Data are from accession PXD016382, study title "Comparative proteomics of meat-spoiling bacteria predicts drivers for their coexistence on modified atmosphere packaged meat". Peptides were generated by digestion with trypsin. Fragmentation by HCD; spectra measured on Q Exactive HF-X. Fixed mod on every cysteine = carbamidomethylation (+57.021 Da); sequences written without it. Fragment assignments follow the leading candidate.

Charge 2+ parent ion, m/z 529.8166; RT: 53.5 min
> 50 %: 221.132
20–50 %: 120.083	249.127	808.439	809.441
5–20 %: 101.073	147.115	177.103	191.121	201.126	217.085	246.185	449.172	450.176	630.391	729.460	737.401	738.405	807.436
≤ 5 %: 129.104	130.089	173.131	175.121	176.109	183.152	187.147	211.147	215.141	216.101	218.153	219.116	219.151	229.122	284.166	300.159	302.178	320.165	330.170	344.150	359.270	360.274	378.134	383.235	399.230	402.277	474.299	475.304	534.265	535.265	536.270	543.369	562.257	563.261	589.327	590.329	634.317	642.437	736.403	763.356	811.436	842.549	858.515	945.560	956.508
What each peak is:
147.12  y1+
218.15  y2+
402.28  y4+
630.39  y6+
729.46  y7+
842.55  y8+
217.09  b2+
330.17  b3+
129.10  y1-H2O+
130.09  y1-NH3+
201.13  y2-NH3+
302.18  a3+
Possible peptides: {"TN[Deamidated]LVLDAIAK": "85%", "something else": "15%"}
Calculated mass: 1057.6019 Da; Matched intensity: 15%; Backbone bonds with an ion: 6 of 9; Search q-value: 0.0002; Source protein: Trigger factor (tig, A0A1D2L5E3); Species: Brochothrix thermosphacta; Observed mass: 1057.619 Da